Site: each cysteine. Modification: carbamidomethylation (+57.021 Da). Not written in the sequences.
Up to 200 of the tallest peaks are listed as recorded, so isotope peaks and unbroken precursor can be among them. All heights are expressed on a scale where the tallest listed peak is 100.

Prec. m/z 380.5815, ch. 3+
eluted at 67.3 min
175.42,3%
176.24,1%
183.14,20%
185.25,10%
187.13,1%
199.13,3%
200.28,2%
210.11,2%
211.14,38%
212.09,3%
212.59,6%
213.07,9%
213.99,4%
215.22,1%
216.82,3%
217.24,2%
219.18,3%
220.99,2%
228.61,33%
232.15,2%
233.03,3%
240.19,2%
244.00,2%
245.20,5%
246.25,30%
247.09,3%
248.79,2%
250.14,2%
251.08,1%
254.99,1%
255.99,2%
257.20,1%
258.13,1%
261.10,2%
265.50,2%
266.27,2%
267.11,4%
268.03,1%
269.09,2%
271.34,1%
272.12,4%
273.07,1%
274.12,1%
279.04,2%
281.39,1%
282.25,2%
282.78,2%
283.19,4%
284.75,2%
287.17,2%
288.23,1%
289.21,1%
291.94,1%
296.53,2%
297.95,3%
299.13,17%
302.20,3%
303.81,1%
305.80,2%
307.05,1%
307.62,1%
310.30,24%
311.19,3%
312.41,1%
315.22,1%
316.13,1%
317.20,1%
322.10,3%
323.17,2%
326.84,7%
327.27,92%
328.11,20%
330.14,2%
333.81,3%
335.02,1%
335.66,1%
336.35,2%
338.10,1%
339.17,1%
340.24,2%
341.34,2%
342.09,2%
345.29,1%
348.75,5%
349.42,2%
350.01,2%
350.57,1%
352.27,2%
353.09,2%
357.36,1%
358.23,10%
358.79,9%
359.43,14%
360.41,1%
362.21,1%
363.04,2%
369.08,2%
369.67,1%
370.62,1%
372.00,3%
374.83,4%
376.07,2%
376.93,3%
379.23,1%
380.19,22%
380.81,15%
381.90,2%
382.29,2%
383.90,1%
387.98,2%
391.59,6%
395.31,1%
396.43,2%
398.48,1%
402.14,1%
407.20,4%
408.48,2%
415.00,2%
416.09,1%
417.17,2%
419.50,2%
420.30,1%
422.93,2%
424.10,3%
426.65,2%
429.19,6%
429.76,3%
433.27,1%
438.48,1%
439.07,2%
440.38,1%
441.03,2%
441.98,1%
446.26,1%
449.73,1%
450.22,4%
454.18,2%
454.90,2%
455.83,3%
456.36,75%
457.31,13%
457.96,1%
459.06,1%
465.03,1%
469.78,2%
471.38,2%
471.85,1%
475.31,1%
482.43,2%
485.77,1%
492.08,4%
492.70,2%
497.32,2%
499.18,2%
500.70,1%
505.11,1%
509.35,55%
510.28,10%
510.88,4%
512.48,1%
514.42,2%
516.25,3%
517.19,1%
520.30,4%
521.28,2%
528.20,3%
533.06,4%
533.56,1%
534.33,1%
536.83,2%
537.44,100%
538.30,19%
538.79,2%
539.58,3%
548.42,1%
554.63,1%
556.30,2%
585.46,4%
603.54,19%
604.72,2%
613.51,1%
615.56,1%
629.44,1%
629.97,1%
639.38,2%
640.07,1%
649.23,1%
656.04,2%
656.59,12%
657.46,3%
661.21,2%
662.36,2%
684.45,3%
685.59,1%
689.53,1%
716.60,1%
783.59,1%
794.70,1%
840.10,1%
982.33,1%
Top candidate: RGLPLFPLVK, probability 99%
Modifications: none; Monoisotopic mass: 1138.7226 Da; Mass error: +0.0 ppm; Matched intensity: 45%; Bond coverage: 6 of 9; Protein: Insulin-degrading enzyme (Ide, Q9JHR7); Residues whose order the peaks leave open: R1-L3, V9-K10
Explained peaks: 213.07 -> b4++; 228.61 -> y4++; 246.25 -> y2+; 299.13 -> a3+; 310.30 -> b3-NH3+; 327.27 -> b3+; 358.79 -> y6++; 359.43 -> y3+; 360.41 -> y3+ isotope; 456.36 -> y4+; 457.31 -> y4+ isotope; 537.44 -> b5+; 538.30 -> b5+ isotope; 603.54 -> y5+; 604.72 -> y5+ isotope; 684.45 -> b6+; 685.59 -> b6+ isotope

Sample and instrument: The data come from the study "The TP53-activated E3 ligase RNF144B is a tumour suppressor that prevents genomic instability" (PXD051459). The sample was taken from Mus musculus. Sample details: material: oncogene-expressing (E1A, HRas G12V) mouse embryonic fibroblasts; genotype: control shRNA (Renilla); medium: DMEM with 10% FBS. The enzyme used for digestion was trypsin. Fragmentation was carried out by HCD, with Orbitrap Eclipse as the instrument. Low-resolution MS/MS; allow 0.5 m/z on fragment masses.